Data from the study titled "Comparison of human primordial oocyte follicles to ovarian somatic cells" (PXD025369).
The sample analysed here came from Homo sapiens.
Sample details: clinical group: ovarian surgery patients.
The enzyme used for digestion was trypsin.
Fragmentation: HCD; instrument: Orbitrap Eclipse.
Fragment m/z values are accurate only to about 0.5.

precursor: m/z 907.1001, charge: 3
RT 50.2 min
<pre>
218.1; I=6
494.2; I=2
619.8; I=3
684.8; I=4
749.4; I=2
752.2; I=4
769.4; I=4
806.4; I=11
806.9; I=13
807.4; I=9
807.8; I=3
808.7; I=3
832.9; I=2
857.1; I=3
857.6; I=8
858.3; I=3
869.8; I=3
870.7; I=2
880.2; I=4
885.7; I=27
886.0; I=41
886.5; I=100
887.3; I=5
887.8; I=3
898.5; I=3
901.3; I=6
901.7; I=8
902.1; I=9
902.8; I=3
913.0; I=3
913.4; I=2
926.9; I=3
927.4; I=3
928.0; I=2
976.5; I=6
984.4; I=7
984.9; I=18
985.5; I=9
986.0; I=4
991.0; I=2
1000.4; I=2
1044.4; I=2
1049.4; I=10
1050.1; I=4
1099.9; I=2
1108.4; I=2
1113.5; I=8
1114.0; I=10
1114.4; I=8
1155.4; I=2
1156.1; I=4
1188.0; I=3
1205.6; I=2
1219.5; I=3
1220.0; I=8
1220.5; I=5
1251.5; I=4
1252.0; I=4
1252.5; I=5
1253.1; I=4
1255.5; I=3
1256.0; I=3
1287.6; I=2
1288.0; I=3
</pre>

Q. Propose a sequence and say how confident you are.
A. LRQLEEERNSLQDQLDEEM[Oxidation]EAK
ID confidence: 0.99
Runners-up: none in contention

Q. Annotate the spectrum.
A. 218.1 is y2; 684.8 is b11 2+; 752.2 is y6; 769.4 is b6; 806.9 is b13 2+; 898.5 is b7; 984.9 is b16 2+; 1049.4 is b17 2+; 1108.4 is y9; 1114.0 is b18 2+; 1251.5 is b20 2+

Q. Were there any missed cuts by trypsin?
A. 2, namely after R2 and R8.